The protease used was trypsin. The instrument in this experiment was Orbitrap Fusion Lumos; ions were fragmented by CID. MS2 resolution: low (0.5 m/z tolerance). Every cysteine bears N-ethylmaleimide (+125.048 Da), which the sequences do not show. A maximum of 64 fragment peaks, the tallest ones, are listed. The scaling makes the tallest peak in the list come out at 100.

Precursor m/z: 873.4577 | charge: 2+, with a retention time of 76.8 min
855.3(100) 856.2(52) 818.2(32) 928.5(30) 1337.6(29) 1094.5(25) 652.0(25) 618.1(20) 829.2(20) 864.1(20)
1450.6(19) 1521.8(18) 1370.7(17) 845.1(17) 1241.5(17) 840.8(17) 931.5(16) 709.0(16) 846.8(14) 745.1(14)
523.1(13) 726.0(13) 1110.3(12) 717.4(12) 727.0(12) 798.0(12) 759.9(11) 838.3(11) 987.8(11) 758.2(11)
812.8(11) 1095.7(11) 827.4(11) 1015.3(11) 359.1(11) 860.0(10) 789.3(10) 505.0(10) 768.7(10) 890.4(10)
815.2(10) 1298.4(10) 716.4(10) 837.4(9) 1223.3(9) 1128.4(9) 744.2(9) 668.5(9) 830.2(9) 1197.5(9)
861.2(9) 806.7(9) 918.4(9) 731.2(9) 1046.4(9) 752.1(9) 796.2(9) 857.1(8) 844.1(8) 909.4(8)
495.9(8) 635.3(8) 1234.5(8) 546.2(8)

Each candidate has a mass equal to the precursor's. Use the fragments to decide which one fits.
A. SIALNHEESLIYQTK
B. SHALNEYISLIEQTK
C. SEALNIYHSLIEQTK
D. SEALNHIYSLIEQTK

Selected: B, SHALNEYISLIEQTK.

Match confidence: almost certain
Fragment ions:
618.1 y5
731.2 y6
818.2 y7
931.5 y8
1094.5 y9
1337.6 y11
1450.6 y12
726.0 y12++
1521.8 y13
523.1 b5
652.0 b6
815.2 b7
928.5 b8
1015.3 b9
1128.4 b10
1241.5 b11
1370.7 b12
359.1 y3-NH3
1110.3 b10-H2O
505.0 y4 or b5-H2O